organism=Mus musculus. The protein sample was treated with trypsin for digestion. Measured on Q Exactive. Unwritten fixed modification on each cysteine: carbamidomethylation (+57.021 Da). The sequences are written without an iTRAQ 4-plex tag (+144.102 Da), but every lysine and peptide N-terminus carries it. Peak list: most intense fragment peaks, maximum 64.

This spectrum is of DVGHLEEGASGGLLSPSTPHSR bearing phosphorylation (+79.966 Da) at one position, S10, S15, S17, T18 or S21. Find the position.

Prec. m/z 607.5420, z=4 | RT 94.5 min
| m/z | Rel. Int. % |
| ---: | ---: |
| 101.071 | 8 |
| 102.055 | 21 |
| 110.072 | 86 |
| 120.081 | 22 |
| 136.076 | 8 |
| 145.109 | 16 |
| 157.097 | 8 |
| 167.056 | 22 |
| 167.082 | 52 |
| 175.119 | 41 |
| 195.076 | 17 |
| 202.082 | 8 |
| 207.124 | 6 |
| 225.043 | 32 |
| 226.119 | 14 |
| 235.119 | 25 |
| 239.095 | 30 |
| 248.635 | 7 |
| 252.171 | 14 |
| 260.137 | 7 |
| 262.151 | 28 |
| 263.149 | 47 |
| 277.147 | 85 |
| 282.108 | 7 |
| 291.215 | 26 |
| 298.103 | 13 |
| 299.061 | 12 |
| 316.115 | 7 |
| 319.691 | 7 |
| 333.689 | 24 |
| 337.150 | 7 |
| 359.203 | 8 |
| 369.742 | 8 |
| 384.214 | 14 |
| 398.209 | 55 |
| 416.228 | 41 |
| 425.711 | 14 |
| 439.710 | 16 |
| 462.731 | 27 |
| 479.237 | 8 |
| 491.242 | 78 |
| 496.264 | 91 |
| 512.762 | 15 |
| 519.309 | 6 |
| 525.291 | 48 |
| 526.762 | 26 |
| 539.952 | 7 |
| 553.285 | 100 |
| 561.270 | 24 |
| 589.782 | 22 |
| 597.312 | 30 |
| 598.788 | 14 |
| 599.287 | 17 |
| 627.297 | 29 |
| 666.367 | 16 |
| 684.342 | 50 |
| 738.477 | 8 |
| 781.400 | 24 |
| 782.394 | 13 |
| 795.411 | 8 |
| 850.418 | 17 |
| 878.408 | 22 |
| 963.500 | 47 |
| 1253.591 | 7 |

When tested against y6 at 684.342 and y7 at 781.400, the placement at S15 holds and the placement at S17 does not. y5 at 597.312, y6 at 684.342 and y7 at 781.400 can be explained by S15 but not by T18. b11^2+ at 598.788, b12^2+ at 627.297 and b12 at 1253.591: consistent with S15, not with S10. The peptide is DVGHLEEGASGGLLS[Phospho]PSTPHSR, with the modification on S15.

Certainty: confident
Ion assignments: Imm-E = 102.055, Imm-H = 110.072, tag ion = 145.109, VG internal = 157.097, y1 = 175.119, SGG internal = 202.082, PH-CO internal = 207.124, PH internal = 235.119, y4^2+ = 248.635, b1 = 260.137, y2 = 262.151, b4^2+ = 277.147, EEG-H2O internal = 298.103, EEG internal = 316.115, b5^2+ = 333.689, b2 = 359.203, b6^2+ = 398.209, b3 = 416.228, y8-H3PO4^2+ = 425.711, b7^2+ = 462.731, y4-NH3 = 479.237, b8^2+ = 491.242, y4 = 496.264, a4 = 525.291, b9^2+ = 526.762, b4 = 553.285, b10-H2O^2+ = 561.270, b11-H2O^2+ = 589.782, y5 = 597.312, b11^2+ = 598.788, b11^2+ M+1 = 599.287, b12^2+ = 627.297, b5 = 666.367, y6 = 684.342, y7 = 781.400, b6 = 795.411, y8-H3PO4 = 850.418, y9-H3PO4 = 963.500, b12 = 1253.591